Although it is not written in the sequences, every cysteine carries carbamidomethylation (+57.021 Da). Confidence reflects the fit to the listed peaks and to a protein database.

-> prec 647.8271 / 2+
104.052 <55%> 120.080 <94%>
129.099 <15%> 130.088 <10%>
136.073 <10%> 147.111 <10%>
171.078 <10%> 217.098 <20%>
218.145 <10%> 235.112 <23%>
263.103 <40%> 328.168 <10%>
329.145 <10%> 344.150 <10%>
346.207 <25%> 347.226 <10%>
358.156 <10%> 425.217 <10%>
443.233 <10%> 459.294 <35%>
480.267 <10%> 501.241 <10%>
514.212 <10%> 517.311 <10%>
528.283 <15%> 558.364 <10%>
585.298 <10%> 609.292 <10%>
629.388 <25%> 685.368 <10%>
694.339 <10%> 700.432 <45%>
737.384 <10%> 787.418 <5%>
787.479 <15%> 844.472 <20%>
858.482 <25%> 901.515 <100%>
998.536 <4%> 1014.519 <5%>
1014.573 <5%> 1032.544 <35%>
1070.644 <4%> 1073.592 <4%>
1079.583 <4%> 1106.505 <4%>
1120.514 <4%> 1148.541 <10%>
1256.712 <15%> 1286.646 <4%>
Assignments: 147.11: y1 | 346.21: y4 | 459.29: y5 | 558.36: y6 | 629.39: y7 | 700.43: y8 | 787.48: y9 | 901.52: y11 | 1032.54: y12 | 263.10: b2 | 1148.54: b13 | 130.09: y1-NH3 | 235.11: a2 | 104.05: imm. M | 120.08: imm. F
Proposed sequence: FDMGGSAAVLGAAK 0.99
Mods: none
Elemental formula: C56H91N15O18S
Calculated monoisotopic mass: 1293.6387 Da
Precursor error: +0.7 ppm
Share of listed intensity explained: 61%
Protein match: Leucine aminopeptidase 1-like (LOC101488227, A0A1S2YP09)
Observed mass: 1293.640 Da
Residues whose order the peaks leave open: F1-D2, G11-A13

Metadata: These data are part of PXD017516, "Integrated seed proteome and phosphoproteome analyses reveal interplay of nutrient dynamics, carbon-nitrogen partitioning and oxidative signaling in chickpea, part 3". Sample: Cicer arietinum. The sample: material: seed; extract: TiO2 phosphopeptide enrichment. Cleavage enzyme: trypsin. Spectra from TripleTOF 6600.